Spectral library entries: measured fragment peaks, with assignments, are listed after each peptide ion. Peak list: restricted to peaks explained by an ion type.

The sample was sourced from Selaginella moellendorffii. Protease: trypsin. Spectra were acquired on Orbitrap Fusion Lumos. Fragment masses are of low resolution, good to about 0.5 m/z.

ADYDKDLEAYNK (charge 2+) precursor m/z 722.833
630.01 [100] y10²⁺
714.11 [76] p-H2O²⁺
852.59 [55] y7
708.25 [39] b6
495.43 [37] y4
980.81 [31] y8
687.45 [26] y11²⁺
1021.70 [24] b9
737.56 [23] y6
1095.80 [19] y9
738.55 [14] y6 13C
Probability correct: 99%

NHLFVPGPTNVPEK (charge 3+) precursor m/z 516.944
470.02 [100] y9²⁺
611.49 [78] b5
461.03 [54] y9-H2O²⁺
612.47 [24] b5 13C
392.99 [17] y7²⁺
765.51 [13] b7
383.52 [11] b7²⁺
589.13 [11] b11²⁺
784.60 [8] y7
766.54 [8] b7 13C
354.91 [6] b6²⁺
373.35 [6] y3
841.65 [5] y8
938.68 [3] y9
785.55 [3] y7 13C
365.35 [2] b3
586.45 [2] y5
842.62 [2] y8 13C
374.48 [2] y3 13C
939.68 [1] y9 13C
Probability correct: 99%